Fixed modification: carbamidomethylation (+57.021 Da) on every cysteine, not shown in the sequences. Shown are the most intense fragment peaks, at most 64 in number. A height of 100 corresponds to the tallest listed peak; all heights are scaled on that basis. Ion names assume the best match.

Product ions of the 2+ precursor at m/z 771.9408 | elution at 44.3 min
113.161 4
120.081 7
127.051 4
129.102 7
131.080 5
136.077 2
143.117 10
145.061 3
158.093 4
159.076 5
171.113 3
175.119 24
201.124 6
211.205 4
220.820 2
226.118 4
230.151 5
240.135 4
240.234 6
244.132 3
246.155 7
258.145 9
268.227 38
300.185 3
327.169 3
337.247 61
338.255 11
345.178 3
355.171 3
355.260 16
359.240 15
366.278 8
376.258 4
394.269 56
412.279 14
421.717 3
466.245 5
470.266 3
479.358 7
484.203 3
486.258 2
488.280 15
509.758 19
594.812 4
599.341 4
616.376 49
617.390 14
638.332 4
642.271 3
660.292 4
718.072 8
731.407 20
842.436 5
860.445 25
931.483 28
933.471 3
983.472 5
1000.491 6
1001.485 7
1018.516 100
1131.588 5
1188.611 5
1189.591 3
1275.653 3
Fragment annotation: y1 (175.119), y2 (246.155), y3 (359.240), y4 (488.280), y5 (616.376), y6 (731.407), y7 (860.445), y8 (931.483), y8++ (466.245), y9 (1018.516), y9++ (509.758), y10 (1131.588), y11 (1188.611), y11++ (594.812), y12 (1275.653), y12++ (638.332), b1 (268.227), b2 (355.260), b3 (412.279), y1-NH3 (158.093), y4-H2O (470.266), y7-H2O (842.436), y7-H2O++ (421.717), y9-H2O (1000.491), y9-NH3 (1001.485), b2-H2O (337.247), b3-H2O (394.269), a1 (240.234), internal-SG-H2O (127.051), internal-SA-CO (131.080), internal-GI-CO (143.117), internal-SG (145.061), internal-SA (159.076), internal-GI (171.113), internal-IS (201.124), internal-KE-CO (230.151), internal-KE-H2O (240.135), internal-KE (258.145), internal-SGIS (345.178), internal-DKEL (486.258)
Best hit: (+210.20)-GSGISAEDKELAR
Probability: 0.90
Mods: myristoylation on the N-terminus
Chemical formula: C68H119N17O23
Precursor mass error: +0.4 ppm
Explained intensity: 84%
Cleavages seen: 12 of 12
Source protein: Guanine nucleotide-binding protein G(t) subunit alpha-2 (Gnat2, P50149)
Location: 2-14
Protein's organism: Mus musculus

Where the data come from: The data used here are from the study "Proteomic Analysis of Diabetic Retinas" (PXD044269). Taxon: Mus musculus. For digestion, trypsin was used. The measurements used LTQ Orbitrap Velos as the mass spectrometer and HCD for fragmentation.